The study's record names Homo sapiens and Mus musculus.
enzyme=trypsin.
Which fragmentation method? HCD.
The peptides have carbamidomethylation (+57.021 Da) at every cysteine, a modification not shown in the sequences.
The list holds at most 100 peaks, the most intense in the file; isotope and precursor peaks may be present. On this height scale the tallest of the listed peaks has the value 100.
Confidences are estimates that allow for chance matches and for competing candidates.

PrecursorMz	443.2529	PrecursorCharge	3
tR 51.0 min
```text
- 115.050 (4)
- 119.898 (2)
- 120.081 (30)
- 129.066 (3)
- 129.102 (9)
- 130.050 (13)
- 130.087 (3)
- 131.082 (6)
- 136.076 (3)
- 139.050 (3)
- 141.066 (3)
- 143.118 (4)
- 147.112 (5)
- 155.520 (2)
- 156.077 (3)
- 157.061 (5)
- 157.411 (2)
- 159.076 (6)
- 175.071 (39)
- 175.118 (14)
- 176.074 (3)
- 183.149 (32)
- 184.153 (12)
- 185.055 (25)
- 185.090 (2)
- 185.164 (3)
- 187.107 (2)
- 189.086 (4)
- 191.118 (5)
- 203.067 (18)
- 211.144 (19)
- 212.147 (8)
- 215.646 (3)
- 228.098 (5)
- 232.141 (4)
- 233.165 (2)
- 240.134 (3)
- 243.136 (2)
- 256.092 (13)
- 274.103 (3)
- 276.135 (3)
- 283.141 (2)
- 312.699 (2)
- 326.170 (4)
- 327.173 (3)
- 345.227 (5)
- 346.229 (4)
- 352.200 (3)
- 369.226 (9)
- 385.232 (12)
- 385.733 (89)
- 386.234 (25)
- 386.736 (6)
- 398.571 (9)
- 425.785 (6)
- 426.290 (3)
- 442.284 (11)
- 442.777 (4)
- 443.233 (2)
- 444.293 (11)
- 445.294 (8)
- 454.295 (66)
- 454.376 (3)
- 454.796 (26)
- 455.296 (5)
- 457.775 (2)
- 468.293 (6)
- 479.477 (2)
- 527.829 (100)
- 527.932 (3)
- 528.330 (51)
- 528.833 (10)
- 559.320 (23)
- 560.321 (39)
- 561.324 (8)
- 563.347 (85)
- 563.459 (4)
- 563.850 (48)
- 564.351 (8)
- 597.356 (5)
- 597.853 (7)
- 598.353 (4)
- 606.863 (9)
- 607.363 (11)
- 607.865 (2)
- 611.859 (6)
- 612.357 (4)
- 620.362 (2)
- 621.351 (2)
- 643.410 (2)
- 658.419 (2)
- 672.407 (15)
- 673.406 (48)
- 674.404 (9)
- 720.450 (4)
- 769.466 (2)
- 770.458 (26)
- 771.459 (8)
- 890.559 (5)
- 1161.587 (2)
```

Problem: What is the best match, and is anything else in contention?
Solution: DSAFGLLRVPPR (confidence 99%)

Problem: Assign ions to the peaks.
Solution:
y9++: 527.829
y10++: 563.347
y8++: 454.295
y9++ iso1: 528.330
y10++ iso1: 563.850
a2: 175.071
imm. F: 120.081
y8++ iso1: 454.796
b2-H2O: 185.055
b2: 203.067
y1: 175.118
b3-H2O: 256.092
y5-NH3: 607.363
y9++ iso2: 528.833
y3: 369.226
y11++: 606.863
y10++ iso2: 564.351
y11-H2O++: 597.853
int(SA-CO): 131.082
y4: 468.293
y7++: 425.785
int(SA): 159.076
y8-NH3: 890.559
y8++ iso2: 455.296
y11-H2O++ iso1: 598.353
y6-NH3: 720.450
b3: 274.103
y3-NH3: 352.200
int(AFG): 276.135
a2 iso1: 176.074
int(SA-H2O): 141.066
y7++ iso1: 426.290
y5++: 312.699

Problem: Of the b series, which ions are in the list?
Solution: b2 and b3.

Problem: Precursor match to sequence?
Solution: The theoretical m/z is 443.2542, which gives an error of -3.0 ppm.

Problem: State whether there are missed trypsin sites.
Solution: 1, on the C-terminal side of R8.

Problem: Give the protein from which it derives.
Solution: Serotransferrin (Tf, Q921I1, Mus musculus), residues 316 to 327.